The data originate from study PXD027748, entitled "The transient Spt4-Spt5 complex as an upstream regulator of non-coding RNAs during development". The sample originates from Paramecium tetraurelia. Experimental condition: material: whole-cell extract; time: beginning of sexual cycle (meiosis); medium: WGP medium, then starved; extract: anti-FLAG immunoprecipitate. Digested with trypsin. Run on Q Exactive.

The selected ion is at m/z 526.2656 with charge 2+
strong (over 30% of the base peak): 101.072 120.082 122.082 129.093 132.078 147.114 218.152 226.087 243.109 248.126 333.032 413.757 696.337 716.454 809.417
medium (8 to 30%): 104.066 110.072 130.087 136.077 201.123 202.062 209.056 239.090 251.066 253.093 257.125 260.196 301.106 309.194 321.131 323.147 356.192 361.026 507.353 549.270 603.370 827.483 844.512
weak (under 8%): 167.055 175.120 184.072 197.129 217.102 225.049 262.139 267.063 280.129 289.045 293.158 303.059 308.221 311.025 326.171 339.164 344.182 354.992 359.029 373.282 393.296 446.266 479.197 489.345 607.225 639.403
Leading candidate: NQLFCIDAK
Assignment confidence: very strong
Competing matches: n/a
Mods: none; Elemental formula: C46H74N12O14S; Monoisotopic mass: 1050.5168 Da; Precursor error: -0.2 ppm; Explained intensity: 28%; Bond coverage: 6 of 8; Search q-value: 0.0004; Order not shown by the fragments: N1-Q2, I6-D7
Peak labels: 101.072 [Q immonium], 120.082 [F immonium], 130.087 [y1-NH3], 147.114 [y1], 201.123 [y2-NH3], 218.152 [y2], 243.109 [b2], 339.164 [b3-NH3], 356.192 [b3], 446.266 [y4], 479.197 [internal-FCID], 549.270 [y5], 696.337 [y6], 809.417 [y7]